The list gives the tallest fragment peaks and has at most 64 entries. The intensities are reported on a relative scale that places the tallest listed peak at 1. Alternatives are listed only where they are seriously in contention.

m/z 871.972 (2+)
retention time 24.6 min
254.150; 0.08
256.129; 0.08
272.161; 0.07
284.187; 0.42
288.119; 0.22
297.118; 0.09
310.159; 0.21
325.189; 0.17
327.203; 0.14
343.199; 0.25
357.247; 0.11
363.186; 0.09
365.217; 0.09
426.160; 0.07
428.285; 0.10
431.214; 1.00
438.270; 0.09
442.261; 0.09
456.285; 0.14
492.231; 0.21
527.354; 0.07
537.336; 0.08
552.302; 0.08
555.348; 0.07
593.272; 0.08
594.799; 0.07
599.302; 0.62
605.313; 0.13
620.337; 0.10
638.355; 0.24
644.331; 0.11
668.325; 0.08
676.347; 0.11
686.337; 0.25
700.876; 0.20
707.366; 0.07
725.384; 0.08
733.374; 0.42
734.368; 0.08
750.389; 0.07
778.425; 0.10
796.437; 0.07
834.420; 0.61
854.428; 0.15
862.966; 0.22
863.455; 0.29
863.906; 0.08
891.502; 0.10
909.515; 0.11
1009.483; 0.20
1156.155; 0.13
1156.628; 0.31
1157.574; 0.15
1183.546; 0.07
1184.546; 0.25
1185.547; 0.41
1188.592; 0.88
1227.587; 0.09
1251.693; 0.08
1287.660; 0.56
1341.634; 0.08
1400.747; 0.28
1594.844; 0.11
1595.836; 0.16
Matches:
1) IGTALVK[+226.0776]TGAIEESK, probability 90%
Molecular formula: C76H131N19O25S
Bonds covered: 10 of 14
Protein match: Type IV pilus assembly ATPase PilB (pilB, Q1D098)
Protein positions: 34-48
Protein's organism: Myxococcus xanthus
Neutral mass: 1741.929 Da
What each peak is:
254.150; 0.08 b(3)-18
256.129; 0.08 unassigned
272.161; 0.07 b(3)
284.187; 0.42 unassigned
288.119; 0.22 unassigned
297.118; 0.09 unassigned
310.159; 0.21 unassigned
325.189; 0.17 b(4)-18
327.203; 0.14 unassigned
343.199; 0.25 b(4)
357.247; 0.11 unassigned
363.186; 0.09 y(3)
365.217; 0.09 unassigned
426.160; 0.07 unassigned
428.285; 0.10 a(5)
431.214; 1.00 unassigned
438.270; 0.09 b(5)-18
442.261; 0.09 unassigned
456.285; 0.14 b(5)
492.231; 0.21 y(4)
527.354; 0.07 a(6)
537.336; 0.08 b(6)-18
552.302; 0.08 unassigned
555.348; 0.07 b(6)
593.272; 0.08 unassigned
594.799; 0.07 y(9)^2+
599.302; 0.62 unassigned
605.313; 0.13 y(5)
620.337; 0.10 unassigned
638.355; 0.24 unassigned
644.331; 0.11 y(10)^2+
668.325; 0.08 unassigned
676.347; 0.11 y(6)
686.337; 0.25 unassigned
700.876; 0.20 y(11)^2+
707.366; 0.07 unassigned
725.384; 0.08 unassigned
733.374; 0.42 y(7)
734.368; 0.08 unassigned
750.389; 0.07 unassigned
778.425; 0.10 unassigned
796.437; 0.07 unassigned
834.420; 0.61 y(8)
854.428; 0.15 unassigned
862.966; 0.22 p-18^2+
863.455; 0.29 p-17^2+
863.906; 0.08 unassigned
891.502; 0.10 b(7)-18
909.515; 0.11 b(7)
1009.483; 0.20 unassigned
1156.155; 0.13 unassigned
1156.628; 0.31 unassigned
1157.574; 0.15 unassigned
1183.546; 0.07 unassigned
1184.546; 0.25 unassigned
1185.547; 0.41 unassigned
1188.592; 0.88 y(9)
1227.587; 0.09 unassigned
1251.693; 0.08 b(11)
1287.660; 0.56 y(10)
1341.634; 0.08 unassigned
1400.747; 0.28 y(11)
1594.844; 0.11 unassigned
1595.836; 0.16 unassigned

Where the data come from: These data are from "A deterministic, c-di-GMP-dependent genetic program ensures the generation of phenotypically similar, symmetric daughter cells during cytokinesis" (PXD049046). This sample is of Myxococcus xanthus origin. The proteins had been digested by trypsin. Measured on Orbitrap Exploris 480 (HCD).